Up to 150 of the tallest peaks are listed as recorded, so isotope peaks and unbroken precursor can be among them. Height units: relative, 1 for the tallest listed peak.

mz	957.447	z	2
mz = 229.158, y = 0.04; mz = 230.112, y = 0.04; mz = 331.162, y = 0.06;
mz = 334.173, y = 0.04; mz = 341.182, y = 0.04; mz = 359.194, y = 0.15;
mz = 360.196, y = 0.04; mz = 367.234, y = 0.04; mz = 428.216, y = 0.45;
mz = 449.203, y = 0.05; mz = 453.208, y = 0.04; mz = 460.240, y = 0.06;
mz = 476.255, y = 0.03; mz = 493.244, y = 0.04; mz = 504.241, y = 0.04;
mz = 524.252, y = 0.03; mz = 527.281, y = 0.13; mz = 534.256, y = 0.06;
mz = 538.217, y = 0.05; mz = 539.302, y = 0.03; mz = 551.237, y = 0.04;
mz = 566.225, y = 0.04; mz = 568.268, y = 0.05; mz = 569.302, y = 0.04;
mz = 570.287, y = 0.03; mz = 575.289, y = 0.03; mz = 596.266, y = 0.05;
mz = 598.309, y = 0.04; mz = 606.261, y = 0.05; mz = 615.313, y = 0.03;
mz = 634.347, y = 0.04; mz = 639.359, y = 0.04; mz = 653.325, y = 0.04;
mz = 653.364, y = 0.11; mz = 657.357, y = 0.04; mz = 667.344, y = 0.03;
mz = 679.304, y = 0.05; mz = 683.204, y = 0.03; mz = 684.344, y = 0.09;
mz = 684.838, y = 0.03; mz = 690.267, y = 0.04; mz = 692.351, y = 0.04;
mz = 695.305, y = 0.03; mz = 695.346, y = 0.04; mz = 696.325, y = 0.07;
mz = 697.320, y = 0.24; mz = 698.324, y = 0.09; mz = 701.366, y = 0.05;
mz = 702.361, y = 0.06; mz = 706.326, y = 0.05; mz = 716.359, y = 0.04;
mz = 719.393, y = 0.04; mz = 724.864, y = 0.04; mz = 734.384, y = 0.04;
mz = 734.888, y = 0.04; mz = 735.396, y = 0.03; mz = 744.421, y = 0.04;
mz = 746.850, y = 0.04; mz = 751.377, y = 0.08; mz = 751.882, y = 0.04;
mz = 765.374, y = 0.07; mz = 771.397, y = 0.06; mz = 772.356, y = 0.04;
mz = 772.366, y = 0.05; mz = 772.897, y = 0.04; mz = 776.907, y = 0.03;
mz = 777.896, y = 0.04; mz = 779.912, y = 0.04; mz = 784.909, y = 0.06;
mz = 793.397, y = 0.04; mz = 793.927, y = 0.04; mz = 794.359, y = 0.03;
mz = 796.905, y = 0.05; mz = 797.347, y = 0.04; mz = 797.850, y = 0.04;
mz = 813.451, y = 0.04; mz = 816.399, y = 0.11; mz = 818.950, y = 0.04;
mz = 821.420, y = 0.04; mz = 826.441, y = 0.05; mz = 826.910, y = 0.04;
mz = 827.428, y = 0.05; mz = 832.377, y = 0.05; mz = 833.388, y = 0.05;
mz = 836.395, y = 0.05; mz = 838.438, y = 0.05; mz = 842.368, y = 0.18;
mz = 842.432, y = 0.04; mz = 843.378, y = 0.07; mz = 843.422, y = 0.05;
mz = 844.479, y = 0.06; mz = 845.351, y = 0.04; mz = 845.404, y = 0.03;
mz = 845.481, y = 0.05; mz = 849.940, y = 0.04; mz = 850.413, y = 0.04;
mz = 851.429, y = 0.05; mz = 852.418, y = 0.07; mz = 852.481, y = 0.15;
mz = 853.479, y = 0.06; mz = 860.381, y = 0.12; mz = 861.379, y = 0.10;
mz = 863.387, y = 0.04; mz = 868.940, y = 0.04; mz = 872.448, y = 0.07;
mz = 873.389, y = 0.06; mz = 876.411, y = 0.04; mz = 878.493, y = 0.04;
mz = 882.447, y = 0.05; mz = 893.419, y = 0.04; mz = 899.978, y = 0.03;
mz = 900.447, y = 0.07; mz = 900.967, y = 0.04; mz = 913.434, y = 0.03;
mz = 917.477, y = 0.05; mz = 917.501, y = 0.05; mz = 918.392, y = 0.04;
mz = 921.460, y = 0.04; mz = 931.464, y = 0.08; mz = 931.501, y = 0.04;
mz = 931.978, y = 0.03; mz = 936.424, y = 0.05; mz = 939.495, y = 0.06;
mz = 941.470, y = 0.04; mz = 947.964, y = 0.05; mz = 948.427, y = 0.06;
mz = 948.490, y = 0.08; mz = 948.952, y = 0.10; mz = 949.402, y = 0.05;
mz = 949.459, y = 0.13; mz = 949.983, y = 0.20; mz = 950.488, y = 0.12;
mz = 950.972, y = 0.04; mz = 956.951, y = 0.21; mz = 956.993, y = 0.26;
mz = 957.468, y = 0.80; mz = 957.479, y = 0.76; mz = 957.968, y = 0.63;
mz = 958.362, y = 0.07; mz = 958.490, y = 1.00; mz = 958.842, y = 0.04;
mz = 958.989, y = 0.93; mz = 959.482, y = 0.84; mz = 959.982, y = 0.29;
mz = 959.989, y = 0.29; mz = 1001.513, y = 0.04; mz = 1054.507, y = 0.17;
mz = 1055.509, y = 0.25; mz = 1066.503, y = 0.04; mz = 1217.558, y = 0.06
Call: GIYDFTYPDAPDVTPDK
Confidence: 0.99
Mods: none
Formula: C88H124N18O30
Theoretical neutral mass: 1912.8731 Da
Intensity explained: 12%
Bonds covered: 9 of 16
Stretches of unproven order: G1-Y3, P8-D9, P11-V13, P15-K17
Ions assigned:
359.19 y3 +PDK
460.24 y4 +T
771.40 y7 +PDV
842.43 y8 +A
1054.51 y10 +PD
1217.56 y11 +Y
334.17 b3 +GIY
449.20 b4 +D
596.27 b5 +F
697.32 b6 +T
860.38 b7 +Y
341.18 y3-H2O
863.39 y15-H2O(2+)
679.30 b6-H2O
842.37 b7-H2O
948.43 precursor-H2O(2+)
360.20 y3 iso1
698.32 b6 iso1
843.38 b7-H2O iso1
861.38 b7 iso1

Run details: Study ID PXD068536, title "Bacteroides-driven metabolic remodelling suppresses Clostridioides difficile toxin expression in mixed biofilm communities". The sample was obtained from Phocaeicola dorei CL02T00C15. Recorded for this sample: strain: CL02T00C15; medium: SAB+ broth. Digestion protease: trypsin. Measured on timsTOF Pro.